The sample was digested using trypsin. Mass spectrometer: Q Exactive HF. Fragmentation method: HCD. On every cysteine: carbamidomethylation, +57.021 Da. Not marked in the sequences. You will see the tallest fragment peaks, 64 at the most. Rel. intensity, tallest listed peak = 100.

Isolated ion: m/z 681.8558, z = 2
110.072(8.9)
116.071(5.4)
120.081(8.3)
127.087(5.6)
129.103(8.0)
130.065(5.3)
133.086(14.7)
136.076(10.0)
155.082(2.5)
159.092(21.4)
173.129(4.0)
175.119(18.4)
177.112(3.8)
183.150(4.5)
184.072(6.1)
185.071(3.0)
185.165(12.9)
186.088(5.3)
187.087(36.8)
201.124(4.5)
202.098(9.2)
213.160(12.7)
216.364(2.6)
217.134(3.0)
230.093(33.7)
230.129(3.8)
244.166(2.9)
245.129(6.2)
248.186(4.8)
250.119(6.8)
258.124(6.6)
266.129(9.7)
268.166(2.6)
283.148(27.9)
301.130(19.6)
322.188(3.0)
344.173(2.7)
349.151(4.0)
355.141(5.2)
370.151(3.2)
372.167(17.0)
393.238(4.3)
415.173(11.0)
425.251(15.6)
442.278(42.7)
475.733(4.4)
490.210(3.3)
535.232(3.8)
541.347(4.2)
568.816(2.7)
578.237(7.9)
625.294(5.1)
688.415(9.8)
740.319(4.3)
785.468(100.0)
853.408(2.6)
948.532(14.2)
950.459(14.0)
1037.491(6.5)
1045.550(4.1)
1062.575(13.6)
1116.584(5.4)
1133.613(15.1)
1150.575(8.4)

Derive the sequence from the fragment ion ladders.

The precursor at m/z 681.8558, charge 2+, has a neutral mass of 1361.697 Da.

Series: y; read from: C-terminus; start: water plus a proton (19.018):
y1 175.119: +156.101 = R
y(n) 442.278: +267.159 = an open gap
y(n) 541.347: +99.069 = V
y(n) 688.415: +147.068 = F
y(n) 785.468: +97.053 = P
y(n) 948.532: +163.064 = Y
y(n) 1062.575: +114.043 = N
y(n) 1133.613: +71.038 = A
The last y ion falls 229.09 short of MH+, which corresponds to a gap that could be Q + T

In the b series, reading runs from the N-terminus and begins at a proton (1.007):
b(n) 230.093: +229.086 = a gap that could be D + N
b(n) 301.130: +71.037 = A
b(n) 415.173: +114.043 = N
b(n) 578.237: +163.064 = Y

Combined: [229.086 Da]ANYPFV[267.159 Da]R. These steps give only the mass of each gap.

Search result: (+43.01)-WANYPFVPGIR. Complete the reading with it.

(+43.01)-W accounts for the 229.086 gap (calc. 229.085).
PGI accounts for the 267.159 gap (calc. 267.158).
Total: 1361.688 Da calculated, 1361.697 Da from the precursor.

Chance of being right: 90%
Matched peaks: 120.081 (imm F); 127.087 (internal-PG-CO); 136.076 (imm Y); 155.082 (internal-PG); 159.092 (imm W); 175.119 (y1); 186.088 (internal-AN); 202.098 (a1); 217.134 (internal-PF-CO); 230.093 (b1); 245.129 (internal-PF); 268.166 (internal-PGI); 301.130 (b2); 349.151 (internal-ANY); 393.238 (y7 2+); 415.173 (b3); 425.251 (y4-NH3); 442.278 (y4); 541.347 (y5); 578.237 (b4); 688.415 (y6); 785.468 (y7); 948.532 (y8); 1045.550 (y9-NH3); 1062.575 (y9); 1116.584 (y10-NH3); 1133.613 (y10)